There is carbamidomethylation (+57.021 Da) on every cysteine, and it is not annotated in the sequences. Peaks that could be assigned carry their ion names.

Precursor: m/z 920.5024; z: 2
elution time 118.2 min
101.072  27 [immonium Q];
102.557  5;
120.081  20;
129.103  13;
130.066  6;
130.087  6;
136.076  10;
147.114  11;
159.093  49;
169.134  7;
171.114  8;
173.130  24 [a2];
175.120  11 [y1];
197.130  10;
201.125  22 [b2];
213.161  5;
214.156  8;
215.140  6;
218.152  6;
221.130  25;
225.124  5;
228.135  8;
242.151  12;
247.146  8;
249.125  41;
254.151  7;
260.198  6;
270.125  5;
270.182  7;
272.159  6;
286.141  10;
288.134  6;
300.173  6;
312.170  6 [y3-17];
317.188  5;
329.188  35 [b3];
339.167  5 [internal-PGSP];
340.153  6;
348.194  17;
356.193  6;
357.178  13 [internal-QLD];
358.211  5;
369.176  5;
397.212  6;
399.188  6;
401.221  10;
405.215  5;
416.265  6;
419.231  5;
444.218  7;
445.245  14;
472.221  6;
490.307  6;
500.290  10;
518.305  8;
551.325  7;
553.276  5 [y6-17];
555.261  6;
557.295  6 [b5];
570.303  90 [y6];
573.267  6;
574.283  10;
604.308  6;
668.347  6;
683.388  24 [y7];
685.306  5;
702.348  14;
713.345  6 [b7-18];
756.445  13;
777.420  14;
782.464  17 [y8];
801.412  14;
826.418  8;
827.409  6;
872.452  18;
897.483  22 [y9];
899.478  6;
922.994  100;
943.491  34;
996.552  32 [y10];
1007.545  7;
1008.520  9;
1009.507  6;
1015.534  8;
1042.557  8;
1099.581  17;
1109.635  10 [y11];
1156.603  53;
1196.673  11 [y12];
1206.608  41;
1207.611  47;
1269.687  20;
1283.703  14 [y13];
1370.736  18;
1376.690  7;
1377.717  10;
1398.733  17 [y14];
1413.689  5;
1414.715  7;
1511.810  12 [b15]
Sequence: TVQLDSSIVDVLPGSPGR - near certain
Mods: none | Elemental formula: C79H134N22O28 | Monoisotopic mass: 1838.9738 Da | Mass error: +8.9 ppm | Explained intensity: 29% | Backbone bonds with an ion: 13 of 17
Probable co-eluting peptide: GDLWTLGGVAAVQESGGPK (2+, m/z 921.48): y1 147.114, b3 286.141, y4 358.211, y5 445.245, b4 472.221, b5 573.267, y6 574.283, y7 702.348, y8 801.412, y9 872.452, y10 943.491, y11 1042.557, y12 1099.581, y13 1156.603, y14 1269.687, y15 1370.736

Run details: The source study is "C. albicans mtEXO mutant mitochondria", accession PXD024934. Taxon: Candida albicans. Protein digestion was performed with trypsin. MS instrument: LTQ Orbitrap Elite | fragmentation: HCD.